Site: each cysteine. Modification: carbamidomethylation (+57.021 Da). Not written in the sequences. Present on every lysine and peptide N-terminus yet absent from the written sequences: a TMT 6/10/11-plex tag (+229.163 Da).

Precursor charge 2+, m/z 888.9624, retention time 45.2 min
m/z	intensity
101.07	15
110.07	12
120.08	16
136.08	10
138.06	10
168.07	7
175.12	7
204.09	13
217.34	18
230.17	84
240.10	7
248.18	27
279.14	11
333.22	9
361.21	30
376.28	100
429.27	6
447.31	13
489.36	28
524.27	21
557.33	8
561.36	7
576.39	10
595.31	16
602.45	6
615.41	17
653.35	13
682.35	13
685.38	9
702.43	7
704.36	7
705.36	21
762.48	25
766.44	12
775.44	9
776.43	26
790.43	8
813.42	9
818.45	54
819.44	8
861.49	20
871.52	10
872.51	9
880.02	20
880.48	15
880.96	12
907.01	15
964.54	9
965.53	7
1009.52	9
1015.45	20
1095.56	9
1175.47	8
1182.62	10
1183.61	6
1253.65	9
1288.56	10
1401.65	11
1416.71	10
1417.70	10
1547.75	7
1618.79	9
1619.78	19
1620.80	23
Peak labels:
  136.08 imm(Y)
  230.17 whole tag
  333.22 a1
  361.21 b1
  376.28 y1
  489.36 y2
  524.27 b2
  595.31 b3
  602.45 y3
  682.35 b4
  762.48 y4
  964.54 y6
  1015.45 b7
  1095.56 y7
  1175.47 b8
  1182.62 y8
  1253.65 y9
  1288.56 b9
  1401.65 b10
  1416.71 y10
What it could be: {"MYASMSDCLIK": 0.99}
Modifications: only the fixed ones
Molecular formula: C71[13C]8H131N15[15N]2O22S3
Monoisotopic mass: 1775.9026 Da
Mass error: +4.3 ppm
Share of listed intensity explained: 43%
Bond coverage: 9 of 10
Taxon: Rattus norvegicus

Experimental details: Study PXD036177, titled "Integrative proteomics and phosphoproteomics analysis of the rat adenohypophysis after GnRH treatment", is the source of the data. The analysed material came from Rattus norvegicus. Conditions of this sample: material: adenohypophysis; multiplexed conditions: negative control and GnRH (gonadorelin) treated. Protein digestion was performed with trypsin. Spectra were recorded on Q Exactive HF using HCD fragmentation.